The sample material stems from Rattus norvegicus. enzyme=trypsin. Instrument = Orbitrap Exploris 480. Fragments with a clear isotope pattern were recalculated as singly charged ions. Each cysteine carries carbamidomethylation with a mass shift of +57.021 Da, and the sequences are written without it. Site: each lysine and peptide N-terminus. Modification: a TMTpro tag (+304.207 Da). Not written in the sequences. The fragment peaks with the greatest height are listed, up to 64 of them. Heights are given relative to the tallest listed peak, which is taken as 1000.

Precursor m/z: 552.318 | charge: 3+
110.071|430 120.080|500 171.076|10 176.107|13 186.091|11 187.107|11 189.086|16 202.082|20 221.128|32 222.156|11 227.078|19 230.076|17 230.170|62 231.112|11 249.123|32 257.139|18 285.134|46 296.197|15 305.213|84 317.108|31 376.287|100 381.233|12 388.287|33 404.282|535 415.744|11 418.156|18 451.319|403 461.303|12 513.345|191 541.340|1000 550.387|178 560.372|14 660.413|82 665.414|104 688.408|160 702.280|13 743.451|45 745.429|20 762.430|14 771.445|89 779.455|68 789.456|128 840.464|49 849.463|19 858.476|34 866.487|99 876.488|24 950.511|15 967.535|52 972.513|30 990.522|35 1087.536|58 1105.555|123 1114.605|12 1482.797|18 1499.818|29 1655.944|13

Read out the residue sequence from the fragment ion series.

A precursor at m/z 552.318 with charge 3+ means a neutral mass of 1653.932 Da.

y ions, from the C-terminus, starting at water plus a proton (19.018):
y1 451.319: +432.301 = K(+304.21)
y2 550.387: +99.068 = V
y3 665.414: +115.027 = D
y4 779.455: +114.041 = N
y5 866.487: +87.032 = S
y6 967.535: +101.048 = T
y7 1114.605: +147.070 = F
From the last y ion up to MH+: 540.33 = a gap that fits H + V, after taking off the terminal +304.21 (order open)

In the b series, reading runs from the N-terminus and begins at a proton (1.007):
b1 404.282: +403.275 = V with the terminal +304.21
b2 541.340: +137.058 = H
b3 688.408: +147.068 = F
b4 789.456: +101.048 = T
b5 876.488: +87.032 = S
b6 990.522: +114.034 = N
b7 1105.555: +115.033 = D
Last b ion to MH+ minus water: 531.37 = a gap that fits K(+304.21) + V (order open)

The peptide matched here is VHFTSNDVK; its mass is calculated as 1653.934 Da.

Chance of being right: 99%
Interpreted peaks: 110.071 [imm H], 120.080 [imm F], 171.076 [internal TS-H2O], 189.086 [internal TS], 202.082 [internal SN], 221.128 [internal FT-CO], 230.076 [internal ND], 231.112 [internal FT-H2O], 249.123 [internal FT], 257.139 [internal HF-CO], 285.134 [internal HF], 305.213 [whole tag], 317.108 [internal SND], 376.287 [a(1)], 404.282 [b(1)], 418.156 [internal TSND], 451.319 [y(1)], 513.345 [a(2)], 541.340 [b(2)], 550.387 [y(2)], 660.413 [a(3)], 665.414 [y(3)], 688.408 [b(3)], 762.430 [y(4)-NH3], 771.445 [b(4)-H2O], 779.455 [y(4)], 789.456 [b(4)], 849.463 [y(5)-NH3], 858.476 [b(5)-H2O], 866.487 [y(5)], 876.488 [b(5)], 950.511 [y(6)-NH3], 967.535 [y(6)], 972.513 [b(6)-H2O], 990.522 [b(6)], 1087.536 [b(7)-H2O], 1105.555 [b(7)], 1114.605 [y(7)]